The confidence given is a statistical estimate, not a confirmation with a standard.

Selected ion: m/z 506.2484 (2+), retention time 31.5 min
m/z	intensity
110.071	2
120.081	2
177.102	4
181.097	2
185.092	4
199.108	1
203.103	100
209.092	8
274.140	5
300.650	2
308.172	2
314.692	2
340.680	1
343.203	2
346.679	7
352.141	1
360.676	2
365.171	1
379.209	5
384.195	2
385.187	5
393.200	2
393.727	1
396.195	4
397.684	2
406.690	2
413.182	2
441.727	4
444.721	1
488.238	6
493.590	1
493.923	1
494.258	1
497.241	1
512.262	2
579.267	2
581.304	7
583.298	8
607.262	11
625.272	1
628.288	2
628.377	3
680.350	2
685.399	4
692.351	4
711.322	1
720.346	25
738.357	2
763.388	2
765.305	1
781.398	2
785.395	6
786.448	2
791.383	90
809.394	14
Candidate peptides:
* EPGFGHIAPS | confident, 99%
Modifications: none; Molecular formula: C46H66N12O14; Theoretical neutral mass: 1010.4821 Da; Precursor neutral mass: 1010.482 Da; Order not fixed by the main ion series: G3-F4, G5-H6, P9-S10
Peaks accounted for: y2 = 203.10, y3 = 274.14, y6 = 581.30, y8 = 785.40, y8++ = 393.20, y9++ = 441.73, b6 = 625.27, b7 = 738.36, b8 = 809.39, y2-H2O = 185.09, y8-H2O++ = 384.20, b2-H2O = 209.09, b4-H2O = 413.18, b6-H2O = 607.26, b7-H2O = 720.35, b7-H2O++ = 360.68, b8-H2O = 791.38, b8-H2O++ = 396.20, b9-H2O++ = 444.72, a2 = 199.11, a8 = 781.40, parent-H2O++ = 497.24, int GHI = 308.17, int GHIA = 379.21, imm H = 110.07, imm F = 120.08

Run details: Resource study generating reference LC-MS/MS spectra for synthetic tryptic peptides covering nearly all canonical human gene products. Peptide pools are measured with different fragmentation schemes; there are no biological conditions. Fragmentation | HCD. The peptides are synthetic standards.